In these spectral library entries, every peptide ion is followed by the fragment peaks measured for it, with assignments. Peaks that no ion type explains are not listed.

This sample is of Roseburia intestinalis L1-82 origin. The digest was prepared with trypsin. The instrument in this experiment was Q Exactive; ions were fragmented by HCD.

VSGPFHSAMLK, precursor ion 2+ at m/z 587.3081
84.081 72 immonium K-17
86.097 96 immonium L/I
101.108 3 immonium K
104.053 4 immonium M
110.072 28 immonium H
120.081 25 immonium F
127.087 15 int. GP-28
129.102 100 y1-18
130.086 53 y1-17
147.113 76 y1
155.082 11 int. GP
159.113 21 a2
169.097 6 b2-18
187.107 12 b2
226.118 9 b3-18
260.197 17 y2
343.686 8 y6(2+)
427.176 3 int. HSAM
465.747 16 y8(2+)
494.257 27 y9(2+)
537.774 31 y10(2+)
540.257 8 int. PFHSA
549.307 14 y5
625.305 3 b6
671.297 3 int. PFHSAM
686.365 20 y6
783.374 6 b8
833.431 8 y7
914.419 13 b9
930.485 3 y8
987.506 9 y9
1074.534 9 y10
Probability correct: 99%

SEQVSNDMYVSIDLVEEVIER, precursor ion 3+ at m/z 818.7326
173.128 29 int. SI-28
175.119 43 y1
183.113 9 int. SI-18
185.165 11 int. LV-28
187.108 8 int. VS
189.087 14 a2
201.123 36 int. SI
213.160 8 int. LV
215.139 6 int. IE-28
217.082 26 b2
228.134 8 int. QV
229.118 27 int. ID
243.134 7 int. IE
259.092 9 int. EE
287.135 7 y2-17
304.161 31 y2
316.150 41 int. SID
317.109 14 int. SND
345.140 50 b3
358.160 15 int. VEE
415.218 6 int. VSID
416.213 8 a4
417.245 27 y3
444.209 19 b4
448.151 6 int. SNDM
516.314 34 y4
645.356 43 y5
743.287 6 b7-17
756.386 9 y6-18
760.308 11 b7
774.398 100 y6
873.466 67 y7
874.330 8 b8-17
891.352 14 b8
986.552 34 y8
1037.387 8 b9-17
1054.413 16 b9
1101.578 69 y9
1153.478 10 b10
1214.661 12 y10
1283.688 8 y11-18
1301.694 45 y11
1400.761 14 y12
Probability correct: 99%